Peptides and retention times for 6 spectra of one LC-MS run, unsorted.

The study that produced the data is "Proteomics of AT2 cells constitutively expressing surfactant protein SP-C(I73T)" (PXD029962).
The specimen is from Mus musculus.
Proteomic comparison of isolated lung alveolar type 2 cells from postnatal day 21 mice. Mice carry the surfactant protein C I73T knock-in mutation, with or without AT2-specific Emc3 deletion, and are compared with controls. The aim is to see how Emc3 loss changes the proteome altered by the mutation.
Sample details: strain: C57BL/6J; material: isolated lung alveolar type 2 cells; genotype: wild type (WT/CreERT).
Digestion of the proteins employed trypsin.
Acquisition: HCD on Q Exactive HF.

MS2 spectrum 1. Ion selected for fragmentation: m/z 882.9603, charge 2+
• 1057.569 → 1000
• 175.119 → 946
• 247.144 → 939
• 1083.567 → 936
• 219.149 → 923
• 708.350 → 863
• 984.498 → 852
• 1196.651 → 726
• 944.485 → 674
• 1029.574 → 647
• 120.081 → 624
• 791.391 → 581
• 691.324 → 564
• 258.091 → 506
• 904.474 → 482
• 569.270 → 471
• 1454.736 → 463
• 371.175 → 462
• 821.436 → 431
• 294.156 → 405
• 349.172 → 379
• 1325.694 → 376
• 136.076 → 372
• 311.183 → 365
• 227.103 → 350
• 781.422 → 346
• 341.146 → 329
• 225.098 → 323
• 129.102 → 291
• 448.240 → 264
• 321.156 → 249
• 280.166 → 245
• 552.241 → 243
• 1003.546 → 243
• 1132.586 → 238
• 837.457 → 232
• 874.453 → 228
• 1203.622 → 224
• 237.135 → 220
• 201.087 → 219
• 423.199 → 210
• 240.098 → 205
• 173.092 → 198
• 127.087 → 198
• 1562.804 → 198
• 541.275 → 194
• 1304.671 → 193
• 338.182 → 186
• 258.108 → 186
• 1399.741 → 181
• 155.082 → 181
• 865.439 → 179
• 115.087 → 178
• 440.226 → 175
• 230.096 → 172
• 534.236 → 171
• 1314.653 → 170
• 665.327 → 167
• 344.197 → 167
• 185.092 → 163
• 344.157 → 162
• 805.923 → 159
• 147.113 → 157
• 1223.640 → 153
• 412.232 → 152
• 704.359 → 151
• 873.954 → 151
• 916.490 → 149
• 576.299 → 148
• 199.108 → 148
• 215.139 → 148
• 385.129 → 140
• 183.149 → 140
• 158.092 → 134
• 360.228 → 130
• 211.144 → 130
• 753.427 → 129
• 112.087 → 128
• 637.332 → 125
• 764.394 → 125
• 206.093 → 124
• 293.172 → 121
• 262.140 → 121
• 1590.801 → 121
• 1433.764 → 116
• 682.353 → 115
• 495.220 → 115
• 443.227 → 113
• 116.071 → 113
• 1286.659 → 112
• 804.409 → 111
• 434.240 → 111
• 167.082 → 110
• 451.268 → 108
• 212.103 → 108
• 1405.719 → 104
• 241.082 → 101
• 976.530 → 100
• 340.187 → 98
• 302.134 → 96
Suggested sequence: GPREEIVYLPC[Carbamidomethyl]IYR
Confidence in the match: near certain
Labelled peaks: 175.119 y1 | 338.182 y2 | 451.268 y3 | 708.350 y5 | 821.436 y6 | 984.498 y7 | 1083.567 y8 | 1196.651 y9 | 1325.694 y10 | 1454.736 y11 | 805.923 y12^2 | 155.082 b2 | 311.183 b3 | 440.226 b4 | 569.270 b5 | 682.353 b6 | 781.422 b7 | 944.485 b8 | 1057.569 b9 | 1314.653 b11 | 1590.801 b13 | 158.092 y1-NH3 | 321.156 y2-NH3 | 434.240 y3-NH3 | 691.324 y5-NH3 | 804.409 y6-NH3 | 293.172 b3-H2O | 294.156 b3-NH3 | 423.199 b4-NH3 | 552.241 b5-NH3 | 665.327 b6-NH3 | 764.394 b7-NH3 | 127.087 a2 | 412.232 a4 | 541.275 a5 | 753.427 a7 | 916.490 a8 | 1029.574 a9 | 1286.659 a11 | 1562.804 a13 | 873.954 precursor-H2O^2 | 874.453 precursor-NH3^2 | 183.149 internal LP-CO | 211.144 internal LP | 230.096 internal PC[Carbamidomethyl]-CO | 258.091 internal PC[Carbamidomethyl] | 371.175 internal LPC[Carbamidomethyl] | 534.236 internal YLPC[Carbamidomethyl] | 112.087 Imm-R-NH3 | 136.076 Imm-Y
Eluted at 101.7 min

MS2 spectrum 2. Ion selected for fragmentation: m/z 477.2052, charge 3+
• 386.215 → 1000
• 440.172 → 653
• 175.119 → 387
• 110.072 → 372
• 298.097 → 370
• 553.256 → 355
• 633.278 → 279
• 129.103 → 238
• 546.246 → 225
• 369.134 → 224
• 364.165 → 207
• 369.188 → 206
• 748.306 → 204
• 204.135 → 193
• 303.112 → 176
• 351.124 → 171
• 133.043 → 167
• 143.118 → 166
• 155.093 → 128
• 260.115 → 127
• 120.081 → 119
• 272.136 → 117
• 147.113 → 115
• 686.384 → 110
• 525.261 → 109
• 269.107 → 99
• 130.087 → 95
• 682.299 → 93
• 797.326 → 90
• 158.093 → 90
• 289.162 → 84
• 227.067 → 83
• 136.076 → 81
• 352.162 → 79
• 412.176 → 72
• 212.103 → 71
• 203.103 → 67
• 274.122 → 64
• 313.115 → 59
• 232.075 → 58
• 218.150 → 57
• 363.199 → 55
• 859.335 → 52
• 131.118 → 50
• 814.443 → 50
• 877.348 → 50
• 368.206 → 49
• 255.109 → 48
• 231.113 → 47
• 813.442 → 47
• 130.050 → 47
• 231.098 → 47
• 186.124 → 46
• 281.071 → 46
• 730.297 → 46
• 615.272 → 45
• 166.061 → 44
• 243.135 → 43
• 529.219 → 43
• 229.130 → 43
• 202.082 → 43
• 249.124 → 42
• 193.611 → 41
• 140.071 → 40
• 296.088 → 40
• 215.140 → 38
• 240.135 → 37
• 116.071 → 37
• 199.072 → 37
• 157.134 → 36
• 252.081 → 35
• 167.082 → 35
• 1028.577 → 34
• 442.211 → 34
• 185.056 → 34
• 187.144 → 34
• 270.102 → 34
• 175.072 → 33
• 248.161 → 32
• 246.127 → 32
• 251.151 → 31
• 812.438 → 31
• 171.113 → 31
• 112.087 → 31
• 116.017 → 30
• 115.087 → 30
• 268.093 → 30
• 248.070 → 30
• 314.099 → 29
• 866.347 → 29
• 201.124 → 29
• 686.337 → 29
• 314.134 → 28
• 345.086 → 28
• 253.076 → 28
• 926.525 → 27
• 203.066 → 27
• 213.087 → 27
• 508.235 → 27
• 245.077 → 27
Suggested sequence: HC[Carbamidomethyl]AALEDSC[Carbamidomethyl]PNR
Confidence in the match: near certain
Labelled peaks: 175.119 y1 | 289.162 y2 | 386.215 y3 | 193.611 y3^2 | 546.246 y4 | 633.278 y5 | 748.306 y6 | 877.348 y7 | 298.097 b2 | 369.134 b3 | 440.172 b4 | 553.256 b5 | 682.299 b6 | 797.326 b7 | 158.093 y1-NH3 | 272.136 y2-NH3 | 368.206 y3-H2O | 369.188 y3-NH3 | 529.219 y4-NH3 | 615.272 y5-H2O | 730.297 y6-H2O | 859.335 y7-H2O | 351.124 b3-H2O | 866.347 b8-H2O | 270.102 a2 | 412.176 a4 | 525.261 a5 | 175.072 internal DS-CO | 185.056 internal DS-H2O | 203.066 internal DS | 212.103 internal PN | 215.140 internal LE-CO | 227.067 internal ED-H2O | 232.075 internal C[Carbamidomethyl]A | 243.135 internal LE | 245.077 internal ED | 248.070 internal SC[Carbamidomethyl] | 303.112 internal C[Carbamidomethyl]AA | 110.072 Imm-H | 112.087 Imm-R-NH3 | 133.043 Imm-C(cam)
Eluted at 12.5 min

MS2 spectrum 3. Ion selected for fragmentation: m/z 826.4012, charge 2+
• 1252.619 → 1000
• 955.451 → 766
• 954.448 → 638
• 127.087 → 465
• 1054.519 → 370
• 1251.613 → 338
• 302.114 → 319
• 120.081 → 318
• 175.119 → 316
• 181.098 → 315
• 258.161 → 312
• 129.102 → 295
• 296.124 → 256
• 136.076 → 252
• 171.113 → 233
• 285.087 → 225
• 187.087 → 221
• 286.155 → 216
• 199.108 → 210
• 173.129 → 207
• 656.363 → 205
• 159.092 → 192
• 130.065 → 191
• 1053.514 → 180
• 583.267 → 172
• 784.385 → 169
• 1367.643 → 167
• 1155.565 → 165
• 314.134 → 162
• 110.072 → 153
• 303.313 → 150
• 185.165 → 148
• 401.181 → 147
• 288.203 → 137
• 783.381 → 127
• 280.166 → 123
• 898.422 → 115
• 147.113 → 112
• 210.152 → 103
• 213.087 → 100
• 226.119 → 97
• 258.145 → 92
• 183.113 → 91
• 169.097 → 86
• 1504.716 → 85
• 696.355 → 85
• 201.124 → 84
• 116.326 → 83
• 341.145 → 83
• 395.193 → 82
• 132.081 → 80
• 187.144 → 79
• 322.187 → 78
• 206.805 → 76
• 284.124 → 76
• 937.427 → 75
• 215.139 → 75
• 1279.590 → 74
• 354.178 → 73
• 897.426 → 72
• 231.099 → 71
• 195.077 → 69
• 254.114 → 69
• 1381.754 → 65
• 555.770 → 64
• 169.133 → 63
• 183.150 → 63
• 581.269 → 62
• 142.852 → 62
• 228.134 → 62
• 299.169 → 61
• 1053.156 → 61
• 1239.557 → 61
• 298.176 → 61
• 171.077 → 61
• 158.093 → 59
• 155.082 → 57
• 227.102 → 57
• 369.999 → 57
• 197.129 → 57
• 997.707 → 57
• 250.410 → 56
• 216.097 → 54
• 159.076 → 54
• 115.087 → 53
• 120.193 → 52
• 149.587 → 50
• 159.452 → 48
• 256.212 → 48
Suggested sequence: VWDPTVGNSLC[Carbamidomethyl]TFR
Confidence in the match: near certain
Labelled peaks: 175.119 y1 | 322.187 y2 | 583.267 y4 | 696.355 y5 | 783.381 y6 | 897.426 y7 | 954.448 y8 | 1053.514 y9 | 1251.613 y11 | 286.155 b2 | 401.181 b3 | 158.093 y1-NH3 | 937.427 y8-NH3 | 581.269 b5-H2O | 258.161 a2 | 258.145 internal TVG | 280.166 internal PTV-H2O | 296.124 internal DPT-H2O | 298.176 internal PTV | 314.134 internal DPT | 120.081 Imm-F | 159.092 Imm-W | 955.451 y8 iso1
Eluted at 99.7 min

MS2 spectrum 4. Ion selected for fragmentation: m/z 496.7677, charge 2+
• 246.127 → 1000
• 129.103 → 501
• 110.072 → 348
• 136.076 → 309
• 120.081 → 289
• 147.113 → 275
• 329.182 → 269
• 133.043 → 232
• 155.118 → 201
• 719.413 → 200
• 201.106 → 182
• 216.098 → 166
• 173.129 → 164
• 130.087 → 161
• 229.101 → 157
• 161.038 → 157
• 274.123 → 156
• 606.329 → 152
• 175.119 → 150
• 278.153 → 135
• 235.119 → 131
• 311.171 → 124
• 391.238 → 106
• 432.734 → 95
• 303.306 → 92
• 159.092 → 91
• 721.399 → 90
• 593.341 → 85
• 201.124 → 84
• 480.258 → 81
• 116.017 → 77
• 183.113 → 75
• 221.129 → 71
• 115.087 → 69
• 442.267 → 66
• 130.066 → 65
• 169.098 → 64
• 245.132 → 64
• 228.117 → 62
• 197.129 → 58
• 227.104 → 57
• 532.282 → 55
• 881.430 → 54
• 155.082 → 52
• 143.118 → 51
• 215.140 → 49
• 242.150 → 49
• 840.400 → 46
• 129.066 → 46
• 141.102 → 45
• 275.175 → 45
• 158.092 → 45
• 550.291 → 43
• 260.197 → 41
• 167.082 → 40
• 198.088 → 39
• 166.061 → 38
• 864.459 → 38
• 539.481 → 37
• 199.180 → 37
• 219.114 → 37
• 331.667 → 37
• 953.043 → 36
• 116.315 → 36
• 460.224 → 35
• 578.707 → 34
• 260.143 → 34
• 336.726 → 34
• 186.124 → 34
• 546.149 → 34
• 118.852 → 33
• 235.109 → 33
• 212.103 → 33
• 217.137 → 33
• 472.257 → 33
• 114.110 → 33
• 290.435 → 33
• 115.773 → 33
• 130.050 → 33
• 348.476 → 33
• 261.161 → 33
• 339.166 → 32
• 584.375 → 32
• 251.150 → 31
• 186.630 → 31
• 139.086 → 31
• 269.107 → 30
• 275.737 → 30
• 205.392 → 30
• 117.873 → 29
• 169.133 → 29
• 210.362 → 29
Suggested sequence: C[Carbamidomethyl]IISQLMK
Confidence in the match: very likely
Labelled peaks: 147.113 y1 | 278.153 y2 | 391.238 y3 | 606.329 y5 | 719.413 y6 | 274.123 b2 | 129.103 y1-H2O | 130.087 y1-NH3 | 260.143 y2-H2O | 133.043 a1 | 246.127 a2 | 311.171 internal ISQ-H2O | 329.182 internal ISQ | 442.267 internal IISQ | 460.224 internal SQLM
Eluted at 82.4 min

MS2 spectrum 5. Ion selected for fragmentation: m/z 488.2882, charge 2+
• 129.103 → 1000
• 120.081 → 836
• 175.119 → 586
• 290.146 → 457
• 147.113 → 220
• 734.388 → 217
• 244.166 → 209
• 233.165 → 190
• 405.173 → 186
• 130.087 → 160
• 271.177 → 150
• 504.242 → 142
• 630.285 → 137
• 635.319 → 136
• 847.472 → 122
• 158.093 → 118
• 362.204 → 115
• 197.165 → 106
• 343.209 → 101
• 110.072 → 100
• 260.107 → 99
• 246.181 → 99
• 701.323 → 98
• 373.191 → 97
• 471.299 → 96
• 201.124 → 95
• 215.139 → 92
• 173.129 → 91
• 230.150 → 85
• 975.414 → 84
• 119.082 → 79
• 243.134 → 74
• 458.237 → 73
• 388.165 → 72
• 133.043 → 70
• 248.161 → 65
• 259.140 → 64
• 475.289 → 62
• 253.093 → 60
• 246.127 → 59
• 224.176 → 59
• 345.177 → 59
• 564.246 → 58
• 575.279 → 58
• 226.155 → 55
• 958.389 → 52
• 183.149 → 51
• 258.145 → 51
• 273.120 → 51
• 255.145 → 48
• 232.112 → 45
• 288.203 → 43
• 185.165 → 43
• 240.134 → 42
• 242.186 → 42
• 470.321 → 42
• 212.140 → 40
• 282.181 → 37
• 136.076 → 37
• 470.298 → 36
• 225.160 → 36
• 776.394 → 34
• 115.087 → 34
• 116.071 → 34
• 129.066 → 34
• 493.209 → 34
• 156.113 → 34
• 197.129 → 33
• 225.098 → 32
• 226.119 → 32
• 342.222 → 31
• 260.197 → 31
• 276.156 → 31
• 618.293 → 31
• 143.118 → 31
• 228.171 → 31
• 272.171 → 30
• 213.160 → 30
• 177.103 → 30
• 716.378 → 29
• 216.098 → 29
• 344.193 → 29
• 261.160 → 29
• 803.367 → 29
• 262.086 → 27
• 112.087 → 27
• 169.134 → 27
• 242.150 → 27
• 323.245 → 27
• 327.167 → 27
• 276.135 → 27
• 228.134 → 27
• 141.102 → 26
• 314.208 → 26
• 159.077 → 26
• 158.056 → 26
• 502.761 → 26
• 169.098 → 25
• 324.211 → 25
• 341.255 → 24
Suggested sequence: KLVC[Carbamidomethyl]LNTK
Confidence in the match: near certain
Labelled peaks: 147.113 y1 | 248.161 y2 | 362.204 y3 | 475.289 y4 | 635.319 y5 | 734.388 y6 | 847.472 y7 | 242.186 b2 | 341.255 b3 | 129.103 y1-H2O | 130.087 y1-NH3 | 230.150 y2-H2O | 344.193 y3-H2O | 345.177 y3-NH3 | 618.293 y5-NH3 | 716.378 y6-H2O | 224.176 b2-H2O | 225.160 b2-NH3 | 323.245 b3-H2O | 133.043 Imm-C(cam)
Probably mixed in: FLTKGDNNAVDDR, charge 3, m/z 488.91; its peaks: 175.119 y1 | 261.160 b2 | 290.146 y2 | 405.173 y3 | 504.242 y4 | 575.279 y5 | 776.394 b7 | 803.367 y7 | 975.414 y9
Eluted at 21.5 min

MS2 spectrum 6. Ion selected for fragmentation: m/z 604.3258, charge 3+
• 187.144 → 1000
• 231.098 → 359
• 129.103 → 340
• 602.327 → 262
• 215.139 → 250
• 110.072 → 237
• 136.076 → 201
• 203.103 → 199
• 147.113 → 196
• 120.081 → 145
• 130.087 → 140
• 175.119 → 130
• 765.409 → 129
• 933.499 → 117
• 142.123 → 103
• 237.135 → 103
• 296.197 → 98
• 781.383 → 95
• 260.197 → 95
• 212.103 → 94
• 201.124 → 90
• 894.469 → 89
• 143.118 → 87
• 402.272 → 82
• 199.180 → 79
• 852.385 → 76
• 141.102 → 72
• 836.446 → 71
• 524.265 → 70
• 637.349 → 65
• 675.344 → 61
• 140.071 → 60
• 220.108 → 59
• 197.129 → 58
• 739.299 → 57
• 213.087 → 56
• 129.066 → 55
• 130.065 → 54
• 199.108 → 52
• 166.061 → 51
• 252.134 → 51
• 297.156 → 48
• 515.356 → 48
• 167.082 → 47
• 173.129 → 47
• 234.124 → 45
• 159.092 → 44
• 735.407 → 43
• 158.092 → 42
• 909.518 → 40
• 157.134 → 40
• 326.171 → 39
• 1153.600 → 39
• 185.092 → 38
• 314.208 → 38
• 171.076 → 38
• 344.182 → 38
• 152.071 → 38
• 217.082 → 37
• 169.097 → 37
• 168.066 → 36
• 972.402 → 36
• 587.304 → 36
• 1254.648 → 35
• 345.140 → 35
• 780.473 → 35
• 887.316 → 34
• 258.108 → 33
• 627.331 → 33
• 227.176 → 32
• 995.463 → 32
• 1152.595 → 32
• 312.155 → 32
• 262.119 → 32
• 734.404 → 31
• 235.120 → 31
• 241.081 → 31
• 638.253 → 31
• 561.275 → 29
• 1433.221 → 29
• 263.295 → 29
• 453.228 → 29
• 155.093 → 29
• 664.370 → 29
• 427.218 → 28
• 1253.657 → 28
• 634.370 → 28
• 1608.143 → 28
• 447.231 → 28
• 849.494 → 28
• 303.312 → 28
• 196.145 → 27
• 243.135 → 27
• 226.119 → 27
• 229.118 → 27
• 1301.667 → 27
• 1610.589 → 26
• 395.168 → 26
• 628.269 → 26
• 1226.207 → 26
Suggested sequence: TLTEITDQEHQIAALK
Confidence in the match: very likely
Runners-up: TLETITDQEHQIAALK (long shot)
These differ by one swap of neighbours.
Labelled peaks (top candidate): 147.113 y1 | 260.197 y2 | 402.272 y4 | 515.356 y5 | 780.473 y7 | 909.518 y8 | 1152.595 y10 | 1253.657 y11 | 627.331 y11^2 | 215.139 b2 | 129.103 y1-H2O | 130.087 y1-NH3 | 314.208 y3-NH3 | 197.129 b2-H2O | 427.218 b4-H2O | 187.144 a2 | 326.171 internal LTE-H2O | 344.182 internal LTE | 345.140 internal TDQ | 395.168 internal QEH | 110.072 Imm-H | 1153.600 y10 iso1
Probably mixed in: SSTPAQLAFMR, charge 2, m/z 604.81; its peaks: 175.119 y1 | 453.228 y3 | 524.265 y4 | 637.349 y5 | 765.409 y6 | 836.446 y7 | 933.499 y8
Eluted at 77.5 min